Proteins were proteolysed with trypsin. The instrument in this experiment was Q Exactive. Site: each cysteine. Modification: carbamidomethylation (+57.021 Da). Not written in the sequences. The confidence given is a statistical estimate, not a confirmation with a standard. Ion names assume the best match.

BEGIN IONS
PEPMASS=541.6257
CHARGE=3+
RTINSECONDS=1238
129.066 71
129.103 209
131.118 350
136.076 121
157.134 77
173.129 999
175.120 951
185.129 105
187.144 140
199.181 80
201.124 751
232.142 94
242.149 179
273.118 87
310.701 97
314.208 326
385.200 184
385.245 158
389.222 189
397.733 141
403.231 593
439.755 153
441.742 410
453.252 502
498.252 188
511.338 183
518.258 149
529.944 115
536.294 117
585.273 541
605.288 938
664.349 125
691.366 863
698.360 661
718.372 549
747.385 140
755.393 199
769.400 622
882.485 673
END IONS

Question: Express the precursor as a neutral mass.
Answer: Taking the proton mass 1.00728 off the m/z and then multiplying by 3 gives 1621.855 Da.

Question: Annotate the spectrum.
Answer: y1 = 175.120, y3 = 403.231, y4 = 518.258, y5 = 605.288, y6 = 718.372, y11++ = 691.366, y12++ = 755.393, b2 = 242.149, b4 = 511.338, b6++ = 389.222, b7++ = 453.252, y2-NH3 = 273.118, int IS-CO = 173.129, int IS = 201.124, int IRHE = 536.294

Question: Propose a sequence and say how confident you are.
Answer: LQIRHEQISDLDR
Assignment confidence: 99%